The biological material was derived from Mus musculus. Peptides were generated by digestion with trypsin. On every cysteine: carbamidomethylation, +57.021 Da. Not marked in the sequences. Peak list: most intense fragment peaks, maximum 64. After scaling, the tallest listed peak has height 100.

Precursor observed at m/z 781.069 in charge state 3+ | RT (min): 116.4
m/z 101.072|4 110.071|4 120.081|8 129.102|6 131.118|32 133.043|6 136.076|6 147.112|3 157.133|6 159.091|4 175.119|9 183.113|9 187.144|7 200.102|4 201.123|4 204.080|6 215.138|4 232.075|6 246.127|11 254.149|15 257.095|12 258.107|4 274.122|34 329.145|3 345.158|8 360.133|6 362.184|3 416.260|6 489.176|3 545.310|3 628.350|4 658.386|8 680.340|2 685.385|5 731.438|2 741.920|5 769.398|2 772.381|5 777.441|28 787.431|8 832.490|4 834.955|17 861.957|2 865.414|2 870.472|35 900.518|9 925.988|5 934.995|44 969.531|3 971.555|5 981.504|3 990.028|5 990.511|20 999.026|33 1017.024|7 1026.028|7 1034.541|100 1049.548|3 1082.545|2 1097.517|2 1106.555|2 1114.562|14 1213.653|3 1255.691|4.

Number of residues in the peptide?
Residues: 20.

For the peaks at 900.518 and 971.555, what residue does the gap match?
The observed gap, 71.037, agrees with the residue mass of alanine (A), 71.037.

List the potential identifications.
1) LCAQEADALRNQALELEQLR (prob. 0.99)

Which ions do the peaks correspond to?
1034.541 (y18 2+), 934.995 (y16 2+), 870.472 (y15 2+), 274.122 (b2), 999.026 (y17 2+), 777.441 (y13 2+), 990.511 (y17-NH3 2+), 834.955 (y14 2+), 1114.562 (y19 2+), 246.127 (a2), 175.119 (y1), 900.518 (y7), 345.158 (b3), 787.431 (y6), 658.386 (y5), 1026.028 (y18-NH3 2+), 204.080 (int CA-CO), 416.260 (y3), 133.043 (imm. C(cam)), 232.075 (int CA), 360.133 (int CAQ), 990.028 (y17-H2O 2+), 685.385 (y11 2+), 925.988 (y16-H2O 2+), 741.920 (y12 2+), 971.555 (y8), 101.072 (imm. Q), 258.107 (int QE), 200.102 (int AQ), 1213.653 (y10), 329.145 (int AQE), 489.176 (int CAQE), 545.310 (y4), 861.957 (y15-NH3 2+)

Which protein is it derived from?
Synemin (Synm, Q70IV5), residues 229 to 248.

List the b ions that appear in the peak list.
b2 and b3.

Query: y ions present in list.
y1, y3, y4, y5, y6, y7, y8, y10, y11, y12, y13, y14, y15, y16, y17, y18 and y19.